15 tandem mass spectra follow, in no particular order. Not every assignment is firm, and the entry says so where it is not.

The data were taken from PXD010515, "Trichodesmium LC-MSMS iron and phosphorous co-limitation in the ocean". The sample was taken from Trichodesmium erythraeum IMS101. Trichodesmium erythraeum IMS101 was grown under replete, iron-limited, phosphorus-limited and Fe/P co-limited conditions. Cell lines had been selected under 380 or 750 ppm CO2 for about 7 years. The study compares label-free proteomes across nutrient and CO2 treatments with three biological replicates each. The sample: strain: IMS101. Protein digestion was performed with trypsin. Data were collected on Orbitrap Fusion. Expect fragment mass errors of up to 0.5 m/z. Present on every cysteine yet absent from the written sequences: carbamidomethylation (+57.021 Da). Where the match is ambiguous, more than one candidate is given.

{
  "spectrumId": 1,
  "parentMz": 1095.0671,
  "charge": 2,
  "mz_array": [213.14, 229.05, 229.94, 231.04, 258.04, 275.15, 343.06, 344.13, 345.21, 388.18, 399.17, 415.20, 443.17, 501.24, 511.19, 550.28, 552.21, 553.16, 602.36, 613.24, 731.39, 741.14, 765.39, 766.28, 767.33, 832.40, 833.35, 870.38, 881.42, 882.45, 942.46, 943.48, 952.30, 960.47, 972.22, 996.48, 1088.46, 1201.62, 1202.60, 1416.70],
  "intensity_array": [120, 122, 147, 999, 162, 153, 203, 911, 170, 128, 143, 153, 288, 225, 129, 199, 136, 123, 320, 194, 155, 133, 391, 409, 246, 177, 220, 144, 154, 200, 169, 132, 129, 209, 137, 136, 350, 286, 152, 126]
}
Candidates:
1) TELVESNSQLQQTETLLQK, 0.99
PTMs: none; Precursor mass error: -1.2 ppm; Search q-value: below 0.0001; Organism: Trichodesmium erythraeum
Identified fragments: b2 at 231.04, b3 at 344.13, y13++ at 766.28, y9 at 1088.46, y5 at 602.36, b4 at 443.17, y10 at 1201.62, y4 at 501.24, y8 at 960.47, y7 at 832.40, y8-H2O at 942.46, y2-NH3 at 258.04, y6 at 731.39, y2 at 275.15, a4 at 415.20, y10 M+1 at 1202.60, y3 at 388.18, y12 at 1416.70, b2-H2O at 213.14

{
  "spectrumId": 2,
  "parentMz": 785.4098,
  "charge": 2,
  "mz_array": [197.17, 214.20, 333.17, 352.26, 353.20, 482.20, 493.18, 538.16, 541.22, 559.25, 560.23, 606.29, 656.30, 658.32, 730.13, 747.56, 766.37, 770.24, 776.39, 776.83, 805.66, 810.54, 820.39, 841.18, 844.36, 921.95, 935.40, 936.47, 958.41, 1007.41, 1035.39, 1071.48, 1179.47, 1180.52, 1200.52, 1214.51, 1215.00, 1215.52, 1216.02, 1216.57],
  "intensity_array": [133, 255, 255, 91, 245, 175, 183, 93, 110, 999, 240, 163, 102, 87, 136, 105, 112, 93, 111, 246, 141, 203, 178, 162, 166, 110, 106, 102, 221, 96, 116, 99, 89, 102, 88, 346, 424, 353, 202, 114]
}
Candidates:
1) QIQELGDKVPEADK, 0.90
PTMs: none; Precursor mass error: +0.3 ppm; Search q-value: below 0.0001; Organism: Trichodesmium erythraeum
Identified fragments: y5 at 559.25, y3 at 333.17, a2 at 214.20, b3-NH3 at 353.20, y5 M+1 at 560.23, y9 at 958.41, b4-NH3 at 482.20, b7-H2O at 766.37, precursor-H2O++ at 776.39, y5-H2O at 541.22, y10 at 1071.48, b3-H2O at 352.26, y11 at 1200.52, y6 at 658.32

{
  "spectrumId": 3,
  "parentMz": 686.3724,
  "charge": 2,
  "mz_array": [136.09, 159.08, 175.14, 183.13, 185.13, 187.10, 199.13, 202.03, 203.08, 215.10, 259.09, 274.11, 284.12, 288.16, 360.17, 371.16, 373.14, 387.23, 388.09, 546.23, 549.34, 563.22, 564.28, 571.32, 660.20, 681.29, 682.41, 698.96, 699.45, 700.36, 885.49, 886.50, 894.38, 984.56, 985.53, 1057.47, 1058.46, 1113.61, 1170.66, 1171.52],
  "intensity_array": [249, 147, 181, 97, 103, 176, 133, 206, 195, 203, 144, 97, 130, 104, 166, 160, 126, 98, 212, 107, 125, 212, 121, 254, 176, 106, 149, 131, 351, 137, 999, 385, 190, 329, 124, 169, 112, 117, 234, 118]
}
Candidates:
1) NSGEVWQALVIR, 0.99
PTMs: none; Precursor mass error: -0.3 ppm; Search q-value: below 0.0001; Organism: Trichodesmium erythraeum
Identified fragments: y7 at 885.49, y7 M+1 at 886.50, y6 at 699.45, y8 at 984.56, y5 at 571.32, y10 at 1170.66, b4 at 388.09, b2 at 202.03, y1 at 175.14, a4 at 360.17, b4-NH3 at 371.16, y6-NH3 at 682.41, W immonium at 159.08, b3 at 259.09, y6 M+1 at 700.36, y10 M+1 at 1171.52, y9 at 1113.61, y2 at 288.16, y3 at 387.23

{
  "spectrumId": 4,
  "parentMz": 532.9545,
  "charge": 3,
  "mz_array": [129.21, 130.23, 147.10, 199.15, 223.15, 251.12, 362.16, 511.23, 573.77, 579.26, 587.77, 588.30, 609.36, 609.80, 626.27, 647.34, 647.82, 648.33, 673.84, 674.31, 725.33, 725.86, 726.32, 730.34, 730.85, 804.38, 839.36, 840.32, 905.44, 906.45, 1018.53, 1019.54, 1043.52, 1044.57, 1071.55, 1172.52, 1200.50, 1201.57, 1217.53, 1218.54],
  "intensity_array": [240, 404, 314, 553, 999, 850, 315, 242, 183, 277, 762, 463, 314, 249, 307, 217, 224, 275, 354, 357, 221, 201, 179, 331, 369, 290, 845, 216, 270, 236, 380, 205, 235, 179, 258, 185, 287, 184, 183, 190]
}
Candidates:
1) HLEAQLTRPQFEK, 0.99
PTMs: none; Precursor mass error: -0.2 ppm; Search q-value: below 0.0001; Organism: Trichodesmium erythraeum
Identified fragments: a2 at 223.15, b2 at 251.12, b10++ at 587.77, y8 at 1018.53, y12++ at 730.85, y11++ at 674.31, b3-H2O at 362.16, y1 at 147.10, y10++ at 609.36, y6 at 804.38, b5 at 579.26, y5 at 648.33, y7 at 905.44, y8 M+1 at 1019.54, b12++ at 725.86, y9++ at 573.77, y10 at 1217.53

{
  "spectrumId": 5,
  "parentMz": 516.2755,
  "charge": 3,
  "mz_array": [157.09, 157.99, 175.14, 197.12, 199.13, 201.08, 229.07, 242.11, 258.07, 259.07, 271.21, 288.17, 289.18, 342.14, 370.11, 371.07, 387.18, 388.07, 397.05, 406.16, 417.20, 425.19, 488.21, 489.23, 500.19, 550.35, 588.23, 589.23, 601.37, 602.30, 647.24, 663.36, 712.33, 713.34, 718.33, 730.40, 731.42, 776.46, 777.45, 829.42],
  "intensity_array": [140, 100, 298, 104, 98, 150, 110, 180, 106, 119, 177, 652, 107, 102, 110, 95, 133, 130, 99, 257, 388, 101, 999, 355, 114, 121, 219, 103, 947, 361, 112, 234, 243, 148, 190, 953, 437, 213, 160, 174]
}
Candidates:
1) LQEEFAVELAELR, 0.99
PTMs: none; Precursor mass error: +0.5 ppm; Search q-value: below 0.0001; Organism: Trichodesmium erythraeum
Identified fragments: y4 at 488.21, y6 at 730.40, y5 at 601.37, y2 at 288.17, y6 M+1 at 731.42, y3 at 417.20, y5 M+1 at 602.30, y4 M+1 at 489.23, y1 at 175.14, y6-H2O at 712.33, b6 at 718.33, b2 at 242.11, y7 at 829.42, y6-H2O M+1 at 713.34, y1-H2O at 157.09, b4 at 500.19, b5 at 647.24

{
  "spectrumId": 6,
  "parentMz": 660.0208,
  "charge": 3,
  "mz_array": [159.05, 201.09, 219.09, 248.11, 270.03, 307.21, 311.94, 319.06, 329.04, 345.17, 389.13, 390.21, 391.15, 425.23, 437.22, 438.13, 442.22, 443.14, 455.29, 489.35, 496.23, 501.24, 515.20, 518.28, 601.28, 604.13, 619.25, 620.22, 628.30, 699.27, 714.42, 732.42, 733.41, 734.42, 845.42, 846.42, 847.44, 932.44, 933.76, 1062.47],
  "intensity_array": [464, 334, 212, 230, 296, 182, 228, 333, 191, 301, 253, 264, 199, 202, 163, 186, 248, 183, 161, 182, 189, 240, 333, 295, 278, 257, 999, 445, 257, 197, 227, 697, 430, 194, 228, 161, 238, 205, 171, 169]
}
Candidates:
1) SVQEAIAFAESLLTQAATK, 0.99
PTMs: none; Precursor mass error: -0.7 ppm; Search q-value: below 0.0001; Organism: Trichodesmium erythraeum
Identified fragments: y6 at 619.25, y7 at 732.42, a2 at 159.05, y6 M+1 at 620.22, y7 M+1 at 733.41, y3 at 319.06, b5 at 515.20, y5 at 518.28, y6-H2O at 601.28, y4 at 390.21, b6 at 628.30, y5-NH3 at 501.24, y2 at 248.11, y8 at 845.42, y7-H2O at 714.42, y9 at 932.44, b7 at 699.27

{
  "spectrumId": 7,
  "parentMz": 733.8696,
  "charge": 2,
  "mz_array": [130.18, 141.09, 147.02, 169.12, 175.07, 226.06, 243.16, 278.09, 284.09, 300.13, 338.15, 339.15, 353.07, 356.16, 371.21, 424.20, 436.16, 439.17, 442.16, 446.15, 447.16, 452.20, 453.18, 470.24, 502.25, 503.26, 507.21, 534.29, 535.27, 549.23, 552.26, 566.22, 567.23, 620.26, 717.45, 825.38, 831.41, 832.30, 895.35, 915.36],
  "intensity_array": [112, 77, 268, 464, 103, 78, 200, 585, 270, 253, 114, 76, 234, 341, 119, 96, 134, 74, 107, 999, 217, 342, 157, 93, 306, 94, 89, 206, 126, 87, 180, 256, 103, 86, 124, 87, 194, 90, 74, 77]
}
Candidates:
1) QNLPVPGESVPAMQ, 0.99
PTMs: none; Precursor mass error: +0.8 ppm; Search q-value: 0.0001; Organism: Trichodesmium erythraeum
Identified fragments: y4 at 446.15, y2 at 278.09, b3 at 356.16, y1 at 147.02, y4 M+1 at 447.16, b5-H2O at 534.29, b2 at 243.16, b5 at 552.26, b4 at 453.18, b4-NH3 at 436.16, b3-H2O at 338.15, b2-NH3 at 226.06, y9 at 915.36

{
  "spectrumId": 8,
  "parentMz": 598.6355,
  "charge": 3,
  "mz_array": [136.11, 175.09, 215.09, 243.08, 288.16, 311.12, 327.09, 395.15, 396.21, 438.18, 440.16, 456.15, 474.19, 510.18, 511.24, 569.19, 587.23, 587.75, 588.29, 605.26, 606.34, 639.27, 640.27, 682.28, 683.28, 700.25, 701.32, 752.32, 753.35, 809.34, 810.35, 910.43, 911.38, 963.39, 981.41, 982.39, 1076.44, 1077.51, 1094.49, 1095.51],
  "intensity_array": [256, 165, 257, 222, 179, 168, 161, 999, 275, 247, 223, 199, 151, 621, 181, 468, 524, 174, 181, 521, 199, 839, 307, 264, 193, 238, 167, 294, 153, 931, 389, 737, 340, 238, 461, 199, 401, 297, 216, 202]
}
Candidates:
1) IEENTILATGLEDYGR, 0.99
PTMs: none; Precursor mass error: +0.2 ppm; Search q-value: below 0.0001; Organism: Trichodesmium erythraeum
Identified fragments: y3 at 395.15, y7 at 809.34, y5 at 639.27, y8 at 910.43, y4 at 510.18, b5 at 587.23, b5-H2O or b11-H2O++ at 569.19, y9 at 981.41, y8 M+1 at 911.38, y5 M+1 at 640.27, y6 at 752.32, y3 M+1 at 396.21, b6-H2O at 682.28, a2 or y2-NH3 at 215.09, Y immonium at 136.11, y9-H2O at 963.39, b6 or b13++ at 700.25, b2 at 243.08, y10 at 1094.49, y8++ at 456.15, y9 M+1 at 982.39, y4 M+1 at 511.24, y1 at 175.09, y6 M+1 at 753.35

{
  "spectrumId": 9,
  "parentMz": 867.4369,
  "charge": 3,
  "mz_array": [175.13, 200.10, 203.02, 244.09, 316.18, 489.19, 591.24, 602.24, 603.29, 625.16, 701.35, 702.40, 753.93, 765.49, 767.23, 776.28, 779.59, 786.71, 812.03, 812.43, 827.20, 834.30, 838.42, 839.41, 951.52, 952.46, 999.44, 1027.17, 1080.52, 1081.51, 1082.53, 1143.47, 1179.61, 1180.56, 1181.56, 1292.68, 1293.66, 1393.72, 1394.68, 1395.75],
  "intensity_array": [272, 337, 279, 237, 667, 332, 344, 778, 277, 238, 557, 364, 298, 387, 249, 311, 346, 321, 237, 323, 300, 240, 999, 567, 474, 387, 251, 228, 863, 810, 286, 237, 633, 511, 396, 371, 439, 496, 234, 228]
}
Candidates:
1) SDIFSTAENNQTLVEIHVIQGER, 0.99
PTMs: none; Precursor mass error: +0.4 ppm; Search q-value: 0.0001; Organism: Trichodesmium erythraeum
Identified fragments: y7 at 838.42, y9 at 1080.52, y5 at 602.24, b3 at 316.18, y10 at 1179.61, y7 M+1 at 839.41, y6 at 701.35, y10 M+1 at 1180.56, y12 at 1393.72, y8 at 951.52, y11 at 1292.68, y4 at 489.19, b2 at 203.02, y5 M+1 at 603.29, y1 at 175.13, b8-NH3 at 834.30, y20++ at 1143.47, y12 M+1 at 1394.68

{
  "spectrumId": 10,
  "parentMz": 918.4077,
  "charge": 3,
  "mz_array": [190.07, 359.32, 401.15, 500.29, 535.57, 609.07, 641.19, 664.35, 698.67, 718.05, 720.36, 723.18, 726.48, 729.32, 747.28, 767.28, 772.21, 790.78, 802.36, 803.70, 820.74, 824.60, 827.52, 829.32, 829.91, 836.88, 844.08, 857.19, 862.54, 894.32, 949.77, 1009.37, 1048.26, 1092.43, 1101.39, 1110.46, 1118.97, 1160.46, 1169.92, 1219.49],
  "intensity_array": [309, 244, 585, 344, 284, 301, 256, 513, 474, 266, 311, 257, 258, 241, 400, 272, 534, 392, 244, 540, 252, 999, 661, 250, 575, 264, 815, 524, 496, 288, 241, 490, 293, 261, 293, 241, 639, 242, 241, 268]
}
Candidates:
1) (ac)-M(ox)QTVGYSEQHSTSHTQFNQVEEK, 0.60
Identified fragments: y19++ at 1118.97, b3-H2O at 401.15, b4-H2O at 500.29, b6-H2O at 720.36, b1 at 190.07, b10 at 1219.49, y14++ at 836.88, y6-NH3 at 729.32

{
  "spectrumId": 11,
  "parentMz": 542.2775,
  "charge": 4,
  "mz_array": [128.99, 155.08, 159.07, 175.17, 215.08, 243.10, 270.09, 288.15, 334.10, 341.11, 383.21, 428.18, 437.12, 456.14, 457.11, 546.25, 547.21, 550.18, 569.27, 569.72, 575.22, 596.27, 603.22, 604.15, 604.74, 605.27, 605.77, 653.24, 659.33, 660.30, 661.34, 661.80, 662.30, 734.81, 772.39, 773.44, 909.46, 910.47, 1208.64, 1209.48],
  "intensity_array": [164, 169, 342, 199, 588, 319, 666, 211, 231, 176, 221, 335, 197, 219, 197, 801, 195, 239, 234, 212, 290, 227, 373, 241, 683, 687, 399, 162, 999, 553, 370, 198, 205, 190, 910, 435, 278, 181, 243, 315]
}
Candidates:
1) LEPGDWFIANNHIIYHAR, 0.99
PTMs: none; Precursor mass error: +0.1 ppm; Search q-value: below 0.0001; Organism: Trichodesmium erythraeum
Identified fragments: y5 at 659.33, y6 at 772.39, y4 at 546.25, y10++ at 605.27, a2 at 215.08, y5 M+1 at 660.30, y6 M+1 at 773.44, W immonium at 159.07, b2 at 243.10, y7 at 909.46, y10 at 1208.64, y9++ at 569.27, y10-NH3++ or y10-H2O++ at 596.27, y3 at 383.21, y1 at 175.17, y11++ at 661.80, y4 M+1 at 547.21, y12++ at 734.81, y7 M+1 at 910.47

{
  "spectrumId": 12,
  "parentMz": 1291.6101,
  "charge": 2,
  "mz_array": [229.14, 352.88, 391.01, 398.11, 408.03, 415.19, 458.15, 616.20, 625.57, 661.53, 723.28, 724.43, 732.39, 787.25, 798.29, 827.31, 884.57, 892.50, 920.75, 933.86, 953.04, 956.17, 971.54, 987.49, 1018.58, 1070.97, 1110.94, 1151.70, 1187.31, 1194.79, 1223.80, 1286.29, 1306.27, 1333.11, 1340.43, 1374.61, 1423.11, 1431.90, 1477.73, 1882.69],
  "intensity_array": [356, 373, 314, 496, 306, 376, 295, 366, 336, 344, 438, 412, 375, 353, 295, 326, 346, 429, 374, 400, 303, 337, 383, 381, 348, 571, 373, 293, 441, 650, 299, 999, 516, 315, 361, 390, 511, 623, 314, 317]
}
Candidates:
1) GGNDVISGFGGNDELYGNRGDDLLK, 0.60
Identified fragments: y20++ at 1070.97, y9 at 987.49, a5 at 415.19, b3 at 229.14, y17 at 1882.69, y7-H2O at 798.29

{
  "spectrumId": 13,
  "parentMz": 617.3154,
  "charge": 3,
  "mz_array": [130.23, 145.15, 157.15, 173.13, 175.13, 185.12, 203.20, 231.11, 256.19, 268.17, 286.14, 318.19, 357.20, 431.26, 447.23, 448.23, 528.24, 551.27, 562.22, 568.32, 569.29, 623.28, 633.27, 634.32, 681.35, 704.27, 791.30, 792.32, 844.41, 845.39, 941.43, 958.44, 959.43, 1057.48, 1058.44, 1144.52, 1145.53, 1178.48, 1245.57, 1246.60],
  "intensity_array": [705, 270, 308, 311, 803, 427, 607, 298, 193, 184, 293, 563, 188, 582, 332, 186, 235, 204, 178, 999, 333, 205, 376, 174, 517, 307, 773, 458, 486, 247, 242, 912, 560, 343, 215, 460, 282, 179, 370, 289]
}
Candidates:
1) TTTATETSVNYLHIGNK, 0.99
PTMs: none; Precursor mass error: +1.4 ppm; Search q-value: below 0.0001; Organism: Trichodesmium erythraeum
Identified fragments: y5 at 568.32, y8 at 958.44, a2 at 175.13, b2 at 203.20, y4 at 431.26, y3 at 318.19, y8 M+1 at 959.43, y6 at 681.35, y7 at 844.41, y10 at 1144.52, y11 at 1245.57, y9 at 1057.48, y5 M+1 at 569.29, b3-H2O at 286.14, y11 M+1 at 1246.60, y10 M+1 at 1145.53, y7 M+1 at 845.39, y8-NH3 at 941.43, y9 M+1 at 1058.44, y11++ at 623.28, y5-NH3 at 551.27, b4-H2O at 357.20

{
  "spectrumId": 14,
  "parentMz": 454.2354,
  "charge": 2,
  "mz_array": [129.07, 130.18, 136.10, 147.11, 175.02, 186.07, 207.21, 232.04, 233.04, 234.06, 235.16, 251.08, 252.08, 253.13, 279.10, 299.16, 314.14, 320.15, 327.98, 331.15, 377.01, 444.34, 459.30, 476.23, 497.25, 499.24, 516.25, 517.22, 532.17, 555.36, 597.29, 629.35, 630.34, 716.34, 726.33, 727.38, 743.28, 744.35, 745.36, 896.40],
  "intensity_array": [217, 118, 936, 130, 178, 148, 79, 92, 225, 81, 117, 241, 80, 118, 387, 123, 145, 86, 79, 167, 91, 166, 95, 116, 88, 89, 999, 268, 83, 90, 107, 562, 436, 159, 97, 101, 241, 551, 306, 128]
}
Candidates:
1) YDLGQVGR, 0.99
PTMs: none; Precursor mass error: +0.3 ppm; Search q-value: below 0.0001; Organism: Trichodesmium erythraeum
Identified fragments: y5 at 516.25, y6 at 629.35, y7 at 744.35, b2 at 279.10, y7 M+1 at 745.36, y5 M+1 at 517.22, a2 at 251.08, y1 at 175.02, y3 at 331.15, b7-NH3 at 716.34, y3-NH3 at 314.14, y7-NH3 at 727.38, y7-H2O at 726.33, y4 at 459.30, y2 at 232.04, y5-NH3 at 499.24

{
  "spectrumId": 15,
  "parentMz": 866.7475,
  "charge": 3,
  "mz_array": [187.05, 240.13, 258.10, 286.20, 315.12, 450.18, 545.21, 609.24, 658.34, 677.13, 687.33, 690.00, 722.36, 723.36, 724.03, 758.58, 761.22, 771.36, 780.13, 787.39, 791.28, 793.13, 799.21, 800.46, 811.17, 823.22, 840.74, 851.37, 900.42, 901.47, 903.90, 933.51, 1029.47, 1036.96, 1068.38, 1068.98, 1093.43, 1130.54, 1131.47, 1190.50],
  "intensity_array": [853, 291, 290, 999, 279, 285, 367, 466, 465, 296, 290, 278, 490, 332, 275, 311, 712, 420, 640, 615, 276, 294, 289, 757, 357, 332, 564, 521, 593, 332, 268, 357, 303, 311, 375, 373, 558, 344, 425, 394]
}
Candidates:
1) EGVISLEEGKSM(ox)QTELEITEGM(ox)R, 0.90
PTMs: oxidation on M12 and oxidation on M22; Precursor mass error: +0.2 ppm; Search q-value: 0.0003; Organism: Trichodesmium erythraeum
Identified fragments: b3 at 286.20, b2 at 187.05, y9 at 1093.43, y7 at 851.37, y6 at 722.36, y5 at 609.24, a3 at 258.10